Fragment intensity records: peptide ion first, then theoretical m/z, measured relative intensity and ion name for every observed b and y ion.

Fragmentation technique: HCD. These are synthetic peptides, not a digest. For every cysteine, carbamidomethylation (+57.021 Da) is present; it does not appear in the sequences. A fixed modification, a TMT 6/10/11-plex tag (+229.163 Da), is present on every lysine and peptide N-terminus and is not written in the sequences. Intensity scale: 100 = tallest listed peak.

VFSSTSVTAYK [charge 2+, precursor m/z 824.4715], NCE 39
-----
Mz 329.239 Int 77 (b1)
Mz 376.276 Int 100 (y1)
Mz 476.307 Int 32 (b2)
Mz 539.339 Int 36 (y2)
Mz 563.339 Int 18 (b3)
Mz 610.376 Int 27 (y3)
Mz 650.371 Int 15 (b4)
Mz 711.424 Int 36 (y4)
Mz 751.419 Int 16 (b5)
Mz 838.451 Int 27 (b6)
Mz 897.524 Int 11 (y6)
Mz 937.519 Int 14 (b7)
Mz 998.572 Int 6 (y7)
Mz 1038.567 Int 14 (b8)
Mz 1085.604 Int 9 (y8)
Mz 1109.604 Int 8 (b9)
Mz 1172.636 Int 12 (y9)
Mz 1272.667 Int 7 (b10)
Mz 1319.704 Int 16 (y10)
-----

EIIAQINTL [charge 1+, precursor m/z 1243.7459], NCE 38
-----
Mz 233.150 Int 1 (y2)
Mz 359.213 Int 100 (b1)
Mz 472.297 Int 95 (b2)
Mz 585.381 Int 68 (b3)
Mz 656.418 Int 55 (b4)
Mz 784.477 Int 39 (b5)
Mz 897.561 Int 5 (b6)
Mz 1011.604 Int 2 (b7)
-----

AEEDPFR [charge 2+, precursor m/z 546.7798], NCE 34
-----
Mz 175.119 Int 15 (y1)
Mz 301.207 Int 3 (b1)
Mz 419.240 Int 100 (y3)
Mz 430.250 Int 4 (b2)
Mz 534.267 Int 2 (y4)
Mz 559.292 Int 4 (b3)
Mz 663.310 Int 1 (y5)
Mz 674.319 Int 73 (b4)
Mz 771.372 Int 1 (b5)
Mz 918.441 Int 2 (b6)
-----